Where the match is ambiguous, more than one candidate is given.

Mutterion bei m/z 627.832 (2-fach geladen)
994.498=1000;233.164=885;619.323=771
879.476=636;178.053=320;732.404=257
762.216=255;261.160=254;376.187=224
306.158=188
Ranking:
1) FIDFLAIEMR (almost certain)
PTMs: none | Calculated monoisotopic mass: 1253.6478 Da | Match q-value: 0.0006 | Protein match: Laminin subunit alpha-2 (Lama2, Q60675) | Protein positions: 2187-2196 | Protein's organism: Mus musculus | Residues whose order the peaks leave open: F1-I2, A6-E8, M9-R10
Marked peaks:
- 233.164: a2
- 261.160: b2
- 306.158: y2
- 376.187: b3
- 619.323: y5
- 732.404: y6
- 879.476: y7
- 994.498: y8

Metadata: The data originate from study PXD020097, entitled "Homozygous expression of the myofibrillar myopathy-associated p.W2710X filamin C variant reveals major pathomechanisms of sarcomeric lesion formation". Taxon: Mus musculus. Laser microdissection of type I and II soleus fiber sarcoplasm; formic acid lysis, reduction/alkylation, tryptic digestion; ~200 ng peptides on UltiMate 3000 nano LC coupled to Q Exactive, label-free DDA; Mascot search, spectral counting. Experimental condition: material: soleus muscle fiber sarcoplasm, laser-microdissected; extract: tryptic digest. Digestion protease: trypsin. The data come from Q Exactive.